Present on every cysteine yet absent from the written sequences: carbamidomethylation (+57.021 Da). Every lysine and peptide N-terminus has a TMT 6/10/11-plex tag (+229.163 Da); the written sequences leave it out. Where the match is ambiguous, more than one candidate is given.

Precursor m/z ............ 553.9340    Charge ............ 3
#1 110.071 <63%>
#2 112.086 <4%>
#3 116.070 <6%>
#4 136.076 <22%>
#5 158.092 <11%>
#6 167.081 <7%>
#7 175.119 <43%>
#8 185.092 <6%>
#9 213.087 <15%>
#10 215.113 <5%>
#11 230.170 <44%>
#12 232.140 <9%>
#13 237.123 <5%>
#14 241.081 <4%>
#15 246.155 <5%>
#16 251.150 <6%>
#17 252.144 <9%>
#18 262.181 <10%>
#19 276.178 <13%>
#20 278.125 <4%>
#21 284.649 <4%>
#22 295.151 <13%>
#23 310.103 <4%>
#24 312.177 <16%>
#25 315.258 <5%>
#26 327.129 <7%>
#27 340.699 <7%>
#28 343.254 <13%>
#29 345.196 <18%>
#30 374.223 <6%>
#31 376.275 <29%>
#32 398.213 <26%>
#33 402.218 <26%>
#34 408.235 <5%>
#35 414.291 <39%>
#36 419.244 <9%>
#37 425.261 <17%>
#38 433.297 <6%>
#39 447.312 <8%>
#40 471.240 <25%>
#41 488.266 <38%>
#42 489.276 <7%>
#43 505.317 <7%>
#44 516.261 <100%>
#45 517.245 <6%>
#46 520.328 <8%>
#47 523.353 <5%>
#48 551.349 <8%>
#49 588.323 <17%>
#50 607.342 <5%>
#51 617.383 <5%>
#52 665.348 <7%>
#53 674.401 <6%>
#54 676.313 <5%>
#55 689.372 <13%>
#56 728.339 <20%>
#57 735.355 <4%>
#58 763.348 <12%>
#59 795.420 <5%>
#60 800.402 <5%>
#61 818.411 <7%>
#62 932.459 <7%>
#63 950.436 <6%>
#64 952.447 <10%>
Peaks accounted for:
b3 516.26
imm H 110.07
whole tag 230.17
y1 175.12
a3 488.27
b2 402.22
imm Y 136.08
b5 728.34
b1 345.20
y4 588.32
y3 425.26
y2 312.18
int(PD) 213.09
y5 689.37
y2-NH3 295.15
y1-NH3 158.09
y7 932.46
int(NPD) 327.13
y6 818.41
int(LH) 251.15
int(PD-CO) 185.09
a2 374.22
y3-NH3 408.24
y6-H2O 800.40
imm R-NH3 112.09
Proposed sequence: DGNPDNETYLHR
Confidence: secure
Elemental formula: C67[13C]4H107N20[15N]O25; Theoretical neutral mass: 1658.7852 Da; Matched intensity: 60%; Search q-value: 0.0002; Residues whose order the peaks leave open: P4-D5

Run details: Taxon: Homo sapiens. Conditions of this sample: strain: KKU-055; material: biliary tract cancer cells; extract: whole proteome. Proteolysis was carried out with trypsin. Instrument of acquisition: Q Exactive.